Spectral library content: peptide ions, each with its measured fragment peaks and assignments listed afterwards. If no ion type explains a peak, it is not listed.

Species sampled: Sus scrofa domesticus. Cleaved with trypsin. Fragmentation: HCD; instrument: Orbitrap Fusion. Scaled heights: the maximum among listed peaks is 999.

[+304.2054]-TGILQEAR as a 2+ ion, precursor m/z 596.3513
<pre>
1. 158.093 <192> y1-17
2. 175.119 <714> y1
3. 229.130 <176> y2-17
4. 242.150 <156> internal LQ
5. 246.156 <999> y2
6. 406.255 <163> b1
7. 463.277 <319> b2
8. 503.257 <166> y4
9. 548.370 <189> a3
10. 576.361 <480> b3
11. 587.346 <287> p-18^2
12. 616.342 <299> y5
13. 689.447 <243> b4
14. 729.430 <136> y6
15. 786.448 <601> y7
16. 817.513 <131> b5
17. 946.548 <138> b6
</pre>
ID confidence: 99%

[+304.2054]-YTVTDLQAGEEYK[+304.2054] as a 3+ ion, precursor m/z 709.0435
<pre>
1. 136.076 <155> imm(Y)
2. 187.071 <147> internal GE
3. 201.124 <116> internal TV
4. 217.082 <94> internal TD
5. 229.119 <61> internal DL
6. 242.150 <67> internal LQ
7. 440.275 <70> a1
8. 451.314 <543> y1
9. 468.271 <387> b1
10. 551.309 <231> b2-18
11. 569.319 <319> b2
12. 614.377 <353> y2
13. 650.378 <96> b3-18
14. 668.388 <268> b3
15. 725.409 <87> y3-18
16. 743.421 <137> y3
17. 751.425 <66> b4-18
18. 769.437 <101> b4
19. 884.462 <999> b5
20. 929.482 <173> y5
21. 997.547 <165> b6
22. 1000.522 <111> y6
23. 1125.607 <84> b7
</pre>
ID confidence: 99%

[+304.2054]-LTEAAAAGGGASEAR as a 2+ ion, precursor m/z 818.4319
<pre>
1. 175.119 <408> y1
2. 246.156 <514> y2
3. 390.300 <214> a1
4. 418.296 <869> b1
5. 519.348 <235> b2
6. 648.388 <224> b3
7. 790.458 <249> b5
8. 809.436 <265> p-18^2
9. 846.414 <539> y10
10. 917.433 <307> y11
11. 988.484 <401> y12
12. 1117.531 <287> y13
13. 1218.576 <999> y14
</pre>
ID confidence: 99%